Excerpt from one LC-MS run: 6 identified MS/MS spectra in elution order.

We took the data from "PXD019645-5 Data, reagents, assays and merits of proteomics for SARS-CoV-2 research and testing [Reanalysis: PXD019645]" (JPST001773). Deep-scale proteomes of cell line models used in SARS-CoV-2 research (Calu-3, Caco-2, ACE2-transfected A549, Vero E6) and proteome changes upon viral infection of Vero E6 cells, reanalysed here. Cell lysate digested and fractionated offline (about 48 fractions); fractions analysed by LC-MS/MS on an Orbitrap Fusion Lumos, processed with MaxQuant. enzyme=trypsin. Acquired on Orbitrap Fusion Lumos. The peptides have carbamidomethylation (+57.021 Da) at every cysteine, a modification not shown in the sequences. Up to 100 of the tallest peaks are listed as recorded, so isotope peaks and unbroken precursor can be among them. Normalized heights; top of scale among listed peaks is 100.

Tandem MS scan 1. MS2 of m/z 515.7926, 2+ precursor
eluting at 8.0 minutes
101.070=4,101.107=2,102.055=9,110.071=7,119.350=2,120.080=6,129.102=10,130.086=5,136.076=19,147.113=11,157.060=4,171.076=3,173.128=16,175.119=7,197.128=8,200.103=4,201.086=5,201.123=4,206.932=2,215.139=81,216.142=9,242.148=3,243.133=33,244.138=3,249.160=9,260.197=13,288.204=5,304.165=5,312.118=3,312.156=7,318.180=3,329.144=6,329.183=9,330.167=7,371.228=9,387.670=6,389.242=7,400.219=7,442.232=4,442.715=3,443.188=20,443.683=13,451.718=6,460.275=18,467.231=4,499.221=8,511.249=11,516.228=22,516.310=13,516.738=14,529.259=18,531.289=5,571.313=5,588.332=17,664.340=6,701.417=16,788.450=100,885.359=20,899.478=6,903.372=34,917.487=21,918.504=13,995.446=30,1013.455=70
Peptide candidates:
- LESLQAEIK, probability 99%
Matched intensity: 53%
Interpreted peaks: 147.113 -> y1 | 260.197 -> y2 | 389.242 -> y3 | 460.275 -> y4 | 588.332 -> y5 | 701.417 -> y6 | 788.450 -> y7 | 917.487 -> y8 | 243.133 -> b2 | 330.167 -> b3 | 571.313 -> b5 | 129.102 -> y1-H2O | 130.086 -> y1-NH3 | 371.228 -> y3-H2O | 899.478 -> y8-H2O | 312.156 -> b3-H2O | 215.139 -> a2 | 173.128 -> internal SL-CO | 200.103 -> internal QA | 201.086 -> internal AE | 201.123 -> internal SL | 242.148 -> internal LQ | 329.144 -> internal QAE | 329.183 -> internal SLQ | 400.219 -> internal SLQA | 442.232 -> internal LQAE | 101.070 -> imm. Q | 101.107 -> imm. K | 102.055 -> imm. E | 216.142 -> a2 iso1 | 244.138 -> b2 iso1

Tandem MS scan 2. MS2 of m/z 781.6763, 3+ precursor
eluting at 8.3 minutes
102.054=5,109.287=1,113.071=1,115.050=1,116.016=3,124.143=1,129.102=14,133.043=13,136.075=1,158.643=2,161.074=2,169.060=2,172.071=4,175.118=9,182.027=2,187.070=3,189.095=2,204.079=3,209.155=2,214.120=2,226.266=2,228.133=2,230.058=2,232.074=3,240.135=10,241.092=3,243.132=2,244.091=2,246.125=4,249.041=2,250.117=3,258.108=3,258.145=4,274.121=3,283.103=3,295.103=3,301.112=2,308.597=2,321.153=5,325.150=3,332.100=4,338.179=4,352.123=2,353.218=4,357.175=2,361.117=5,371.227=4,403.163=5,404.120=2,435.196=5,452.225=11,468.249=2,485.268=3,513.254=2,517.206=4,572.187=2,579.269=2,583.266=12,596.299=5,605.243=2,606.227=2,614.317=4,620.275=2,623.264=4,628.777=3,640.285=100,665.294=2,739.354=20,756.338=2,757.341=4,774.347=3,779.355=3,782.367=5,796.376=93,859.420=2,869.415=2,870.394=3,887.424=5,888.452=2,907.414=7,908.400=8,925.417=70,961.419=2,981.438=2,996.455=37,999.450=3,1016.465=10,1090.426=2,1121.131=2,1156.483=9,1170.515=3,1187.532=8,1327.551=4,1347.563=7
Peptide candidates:
- EKLNECLEGNCAEGVGMNYR, probability 99%
Matched intensity: 86%
Interpreted peaks: 175.118 -> y1 | 338.179 -> y2 | 452.225 -> y3 | 583.266 -> y4 | 640.285 -> y5 | 739.354 -> y6 | 796.376 -> y7 | 925.417 -> y8 | 996.455 -> y9 | 1156.483 -> y10 | 1327.551 -> y12 | 258.145 -> b2 | 371.227 -> b3 | 485.268 -> b4 | 614.317 -> b5 | 774.347 -> b6 | 887.424 -> b7 | 1016.465 -> b8 | 1187.532 -> b10 | 1347.563 -> b11 | 321.153 -> y2-NH3 | 435.196 -> y3-NH3 | 623.264 -> y5-NH3 | 779.355 -> y7-NH3 | 907.414 -> y8-H2O | 908.400 -> y8-NH3 | 240.135 -> b2-H2O | 353.218 -> b3-H2O | 468.249 -> b4-NH3 | 596.299 -> b5-H2O | 756.338 -> b6-H2O | 869.415 -> b7-H2O | 870.394 -> b7-NH3 | 999.450 -> b8-NH3 | 1170.515 -> b10-NH3 | 102.054 -> a1 | 169.060 -> internal EG-H2O | 172.071 -> internal GN | 187.070 -> internal EG | 204.079 -> internal CA-CO | 214.120 -> internal GVG | 228.133 -> internal LN | 232.074 -> internal CA | 243.132 -> internal LE | 244.091 -> internal NE | 246.125 -> internal CL-CO | 258.108 -> internal AEG | 274.121 -> internal CL | 283.103 -> internal EGN-H2O | 301.112 -> internal EGN | 332.100 -> internal GNC | 357.175 -> internal LNE | 361.117 -> internal CAE | 403.163 -> internal ECL | 404.120 -> internal NEC | 517.206 -> internal LNEC | 133.043 -> imm. C(cam) | 136.075 -> imm. Y

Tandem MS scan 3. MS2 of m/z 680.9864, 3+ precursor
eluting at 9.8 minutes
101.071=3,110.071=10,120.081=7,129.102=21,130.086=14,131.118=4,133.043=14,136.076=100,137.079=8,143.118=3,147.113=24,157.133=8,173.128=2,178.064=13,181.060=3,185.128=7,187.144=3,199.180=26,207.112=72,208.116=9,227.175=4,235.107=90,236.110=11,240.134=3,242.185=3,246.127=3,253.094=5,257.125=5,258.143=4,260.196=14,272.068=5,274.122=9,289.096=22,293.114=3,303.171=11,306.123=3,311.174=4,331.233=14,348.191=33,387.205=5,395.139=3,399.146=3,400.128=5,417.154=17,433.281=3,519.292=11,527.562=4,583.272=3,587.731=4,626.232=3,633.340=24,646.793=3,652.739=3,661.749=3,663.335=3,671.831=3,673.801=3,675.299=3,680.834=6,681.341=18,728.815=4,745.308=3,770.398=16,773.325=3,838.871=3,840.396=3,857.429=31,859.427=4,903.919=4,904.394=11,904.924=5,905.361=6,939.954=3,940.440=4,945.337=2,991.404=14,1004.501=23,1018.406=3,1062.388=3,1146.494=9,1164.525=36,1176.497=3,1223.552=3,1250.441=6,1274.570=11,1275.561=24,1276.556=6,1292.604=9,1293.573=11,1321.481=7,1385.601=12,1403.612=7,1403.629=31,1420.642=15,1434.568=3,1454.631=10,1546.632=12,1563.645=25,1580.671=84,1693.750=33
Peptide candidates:
- YALICQQCFSHNGMALK, probability 99%
Matched intensity: 75%
Interpreted peaks: 147.113 -> y1 | 260.196 -> y2 | 331.233 -> y3 | 519.292 -> y5 | 633.340 -> y6 | 770.398 -> y7 | 857.429 -> y8 | 1004.501 -> y9 | 1164.525 -> y10 | 646.793 -> y11²⁺ | 1420.642 -> y12 | 1580.671 -> y13 | 1693.750 -> y14 | 903.919 -> y15²⁺ | 235.107 -> b2 | 348.191 -> b3 | 129.102 -> y1-H2O | 130.086 -> y1-NH3 | 242.185 -> y2-H2O | 840.396 -> y8-NH3 | 1274.570 -> y11-H2O | 1275.561 -> y11-NH3 | 1403.612 -> y12-NH3 | 1563.645 -> y13-NH3 | 838.871 -> y14-NH3²⁺ | 207.112 -> a2 | 157.133 -> internal AL-CO | 185.128 -> internal AL | 199.180 -> internal LI-CO | 227.175 -> internal LI | 246.127 -> internal IC-CO | 257.125 -> internal QQ | 274.122 -> internal IC | 289.096 -> internal CQ | 387.205 -> internal LIC | 395.139 -> internal CFS | 417.154 -> internal CQQ | 101.071 -> imm. Q | 110.071 -> imm. H | 120.081 -> imm. F | 133.043 -> imm. C(cam) | 136.076 -> imm. Y | 137.079 -> imm. Y iso1 | 208.116 -> a2 iso1 | 236.110 -> b2 iso1 | 1276.556 -> y11-NH3 iso1

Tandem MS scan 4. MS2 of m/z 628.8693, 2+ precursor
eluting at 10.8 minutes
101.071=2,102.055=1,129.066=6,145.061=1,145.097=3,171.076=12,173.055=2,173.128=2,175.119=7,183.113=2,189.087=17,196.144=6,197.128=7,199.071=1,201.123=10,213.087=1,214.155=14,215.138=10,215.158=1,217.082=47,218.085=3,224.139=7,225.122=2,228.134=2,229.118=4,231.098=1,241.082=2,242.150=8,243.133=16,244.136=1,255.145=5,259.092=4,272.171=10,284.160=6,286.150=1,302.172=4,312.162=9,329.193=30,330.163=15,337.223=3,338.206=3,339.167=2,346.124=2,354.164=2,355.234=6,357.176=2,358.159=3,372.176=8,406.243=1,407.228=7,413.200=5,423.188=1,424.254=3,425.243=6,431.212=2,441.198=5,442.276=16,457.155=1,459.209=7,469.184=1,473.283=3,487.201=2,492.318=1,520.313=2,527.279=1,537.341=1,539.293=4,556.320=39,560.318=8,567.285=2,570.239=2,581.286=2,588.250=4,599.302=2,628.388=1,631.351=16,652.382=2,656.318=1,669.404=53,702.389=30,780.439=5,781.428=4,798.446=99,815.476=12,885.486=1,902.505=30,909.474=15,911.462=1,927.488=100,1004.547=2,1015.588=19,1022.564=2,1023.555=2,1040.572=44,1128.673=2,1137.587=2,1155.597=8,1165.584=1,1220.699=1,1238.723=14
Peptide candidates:
- QLLSLAASGLQR, probability 99%
Matched intensity: 32%
Interpreted peaks: 175.119 -> y1 | 473.283 -> y4 | 560.318 -> y5 | 631.351 -> y6 | 702.389 -> y7 | 815.476 -> y8 | 902.505 -> y9 | 1015.588 -> y10 | 1128.673 -> y11 | 242.150 -> b2 | 355.234 -> b3 | 286.150 -> y2-NH3 | 798.446 -> y8-NH3 | 885.486 -> y9-NH3 | 224.139 -> b2-H2O | 225.122 -> b2-NH3 | 337.223 -> b3-H2O | 338.206 -> b3-NH3 | 424.254 -> b4-H2O | 425.243 -> b4-NH3 | 537.341 -> b5-H2O | 101.071 -> a1 | 214.155 -> a2 | 215.158 -> a2 iso1

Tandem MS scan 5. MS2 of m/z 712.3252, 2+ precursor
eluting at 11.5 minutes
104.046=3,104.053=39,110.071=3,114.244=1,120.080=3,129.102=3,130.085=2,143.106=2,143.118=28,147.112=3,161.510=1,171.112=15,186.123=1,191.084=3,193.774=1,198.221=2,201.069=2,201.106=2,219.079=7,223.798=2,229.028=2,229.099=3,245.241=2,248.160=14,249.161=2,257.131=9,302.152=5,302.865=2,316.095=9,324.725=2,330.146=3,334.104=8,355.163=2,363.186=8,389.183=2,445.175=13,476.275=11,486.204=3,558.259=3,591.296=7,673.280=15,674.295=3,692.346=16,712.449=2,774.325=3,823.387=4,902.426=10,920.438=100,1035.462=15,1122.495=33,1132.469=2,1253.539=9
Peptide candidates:
- GLMSDPMTDLDTK, probability 99%
Matched intensity: 89%
Interpreted peaks: 147.112 -> y1 | 248.160 -> y2 | 363.186 -> y3 | 476.275 -> y4 | 591.296 -> y5 | 692.346 -> y6 | 823.387 -> y7 | 920.438 -> y8 | 1035.462 -> y9 | 1122.495 -> y10 | 1253.539 -> y11 | 171.112 -> b2 | 302.152 -> b3 | 389.183 -> b4 | 129.102 -> y1-H2O | 130.085 -> y1-NH3 | 902.426 -> y8-H2O | 486.204 -> b5-H2O | 143.118 -> a2 | 191.084 -> internal MS-CO | 201.069 -> internal MS-H2O | 201.106 -> internal PM-CO | 219.079 -> internal MS | 229.099 -> internal PM | 316.095 -> internal MSD-H2O | 330.146 -> internal PMT | 334.104 -> internal MSD | 445.175 -> internal DPMT | 558.259 -> internal PMTDL | 673.280 -> internal PMTDLD | 104.053 -> imm. M | 249.161 -> y2 iso1

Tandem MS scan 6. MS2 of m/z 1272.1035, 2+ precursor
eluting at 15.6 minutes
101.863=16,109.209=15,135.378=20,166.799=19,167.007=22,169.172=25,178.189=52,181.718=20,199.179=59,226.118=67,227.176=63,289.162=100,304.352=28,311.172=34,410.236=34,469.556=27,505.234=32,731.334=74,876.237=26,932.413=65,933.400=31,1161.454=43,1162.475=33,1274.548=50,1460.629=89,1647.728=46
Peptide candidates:
- ILLSNPQMWWLNDSNPETDNR, probability 90%
Matched intensity: 59%
Interpreted peaks: 289.162 -> y2 | 505.234 -> y4 | 731.334 -> y6 | 932.413 -> y8 | 1161.454 -> y10 | 1274.548 -> y11 | 1460.629 -> y12 | 227.176 -> b2 | 199.179 -> a2 | 226.118 -> internal PQ